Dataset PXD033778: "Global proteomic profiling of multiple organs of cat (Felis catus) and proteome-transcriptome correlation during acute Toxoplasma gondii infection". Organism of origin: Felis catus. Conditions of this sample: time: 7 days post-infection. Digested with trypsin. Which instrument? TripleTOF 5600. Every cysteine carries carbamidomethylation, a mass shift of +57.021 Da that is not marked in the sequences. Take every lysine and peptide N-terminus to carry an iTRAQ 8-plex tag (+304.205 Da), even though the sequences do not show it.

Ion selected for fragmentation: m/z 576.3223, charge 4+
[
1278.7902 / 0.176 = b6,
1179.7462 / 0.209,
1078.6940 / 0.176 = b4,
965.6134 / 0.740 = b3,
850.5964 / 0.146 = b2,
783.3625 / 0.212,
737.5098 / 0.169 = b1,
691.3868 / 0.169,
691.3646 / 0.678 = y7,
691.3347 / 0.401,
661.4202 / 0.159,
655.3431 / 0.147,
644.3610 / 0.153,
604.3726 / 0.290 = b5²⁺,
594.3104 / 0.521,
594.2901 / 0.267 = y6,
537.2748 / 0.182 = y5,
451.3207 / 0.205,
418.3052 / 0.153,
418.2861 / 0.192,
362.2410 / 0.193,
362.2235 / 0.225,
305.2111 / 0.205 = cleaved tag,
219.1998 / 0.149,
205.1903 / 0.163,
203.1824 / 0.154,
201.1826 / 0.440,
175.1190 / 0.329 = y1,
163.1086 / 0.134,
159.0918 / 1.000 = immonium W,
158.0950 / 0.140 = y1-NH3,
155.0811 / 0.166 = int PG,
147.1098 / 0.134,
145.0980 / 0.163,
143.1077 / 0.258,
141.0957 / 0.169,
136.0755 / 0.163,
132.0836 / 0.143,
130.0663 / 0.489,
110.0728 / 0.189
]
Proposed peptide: KLDLEAWFPGSGAFR
Confidence in the match: very strong
Also possible: none
Molecular formula: C94[13C]14H164N26[15N]2O27; Theoretical neutral mass: 2301.2731 Da; Error: -5.6 ppm; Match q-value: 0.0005; Residues whose order the peaks leave open: W7-F8, S11-F14